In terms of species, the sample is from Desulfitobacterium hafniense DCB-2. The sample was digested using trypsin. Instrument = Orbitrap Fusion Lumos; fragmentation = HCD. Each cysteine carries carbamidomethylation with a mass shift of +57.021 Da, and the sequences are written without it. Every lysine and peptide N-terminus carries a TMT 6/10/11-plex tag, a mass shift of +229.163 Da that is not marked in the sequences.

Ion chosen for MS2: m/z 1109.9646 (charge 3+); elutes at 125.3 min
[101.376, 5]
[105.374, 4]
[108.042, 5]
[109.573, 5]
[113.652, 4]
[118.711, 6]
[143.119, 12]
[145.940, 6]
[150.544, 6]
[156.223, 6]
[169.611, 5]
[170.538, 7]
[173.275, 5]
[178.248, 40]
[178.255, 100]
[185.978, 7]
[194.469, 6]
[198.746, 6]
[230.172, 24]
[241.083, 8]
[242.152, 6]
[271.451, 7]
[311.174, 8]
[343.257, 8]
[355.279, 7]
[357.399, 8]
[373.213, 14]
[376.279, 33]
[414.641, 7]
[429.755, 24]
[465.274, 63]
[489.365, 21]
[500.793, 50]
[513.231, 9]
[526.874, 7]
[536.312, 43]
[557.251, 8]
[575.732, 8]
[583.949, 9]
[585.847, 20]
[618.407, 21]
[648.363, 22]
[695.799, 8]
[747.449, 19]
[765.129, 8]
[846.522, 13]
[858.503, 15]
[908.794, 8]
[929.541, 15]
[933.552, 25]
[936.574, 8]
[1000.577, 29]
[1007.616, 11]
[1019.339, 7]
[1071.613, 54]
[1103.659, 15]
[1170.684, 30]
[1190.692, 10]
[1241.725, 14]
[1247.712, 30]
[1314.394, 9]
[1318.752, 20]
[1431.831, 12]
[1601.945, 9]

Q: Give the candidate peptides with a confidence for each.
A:
1. ISM[+15.9949]APLAAAVAEEGGIGLIAGSGLSVEELK: almost certain

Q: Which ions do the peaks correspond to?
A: {"b9": 1071.613, "y1": 376.279, "y10": 1247.712, "b10": 1170.684, "b8": 1000.577, "y6": 933.552, "cleaved tag": 230.172, "b4": 648.363, "y3": 618.407, "y2": 489.365, "y11": 1318.752, "y4": 747.449, "b7": 929.541, "y8": 1103.659, "b6": 858.503, "b11": 1241.725, "y5": 846.522, "y12": 1431.831, "b9-64": 1007.616, "y9": 1190.692, "y14": 1601.945, "b1": 343.257, "b8-64": 936.574, "internal AAV": 242.152}